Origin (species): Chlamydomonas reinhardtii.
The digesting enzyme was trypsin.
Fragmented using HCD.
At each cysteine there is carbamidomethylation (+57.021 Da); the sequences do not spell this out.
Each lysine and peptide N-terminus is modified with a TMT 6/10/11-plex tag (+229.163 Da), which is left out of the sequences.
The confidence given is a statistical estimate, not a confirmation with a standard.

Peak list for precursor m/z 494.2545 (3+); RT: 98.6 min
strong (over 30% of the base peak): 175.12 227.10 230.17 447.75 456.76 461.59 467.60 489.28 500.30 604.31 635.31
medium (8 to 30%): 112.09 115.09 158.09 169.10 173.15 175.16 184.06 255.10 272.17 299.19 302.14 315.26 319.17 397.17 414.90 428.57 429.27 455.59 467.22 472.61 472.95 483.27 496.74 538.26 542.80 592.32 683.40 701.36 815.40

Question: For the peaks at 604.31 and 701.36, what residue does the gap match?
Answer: A gap of 97.05 fits proline (P), residue mass 97.05.

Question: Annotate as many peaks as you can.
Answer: [(175.12, "y1 +R"), (319.17, "y3 +GS"), (489.28, "y5 +AV"), (604.31, "y6 +D"), (701.36, "y7 +P"), (815.40, "y9 +GG"), (542.80, "y11 2+ +IR"), (397.17, "b1 +S(ph)"), (496.74, "b7 2+"), (158.09, "y1-NH3"), (302.14, "y3-NH3"), (447.75, "b7-H3PO4 2+"), (483.27, "b8-H3PO4 2+"), (461.59, "precursor-H3PO4 3+"), (112.09, "R-NH3 immonium"), (230.17, "cleaved tag")]

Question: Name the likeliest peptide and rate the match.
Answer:
1. S(ph)IRGGPDAVGSR, probability 99%

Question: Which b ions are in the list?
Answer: b1 and b7.

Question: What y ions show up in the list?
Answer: y1, y3, y5, y6, y7, y9 and y11.

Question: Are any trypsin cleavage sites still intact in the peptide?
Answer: The chain stayed uncut after R3, which makes 1.

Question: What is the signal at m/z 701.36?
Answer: What appears at m/z 701.36 is y7, namely the last 7 residues (PDAVGSR), charge 1+.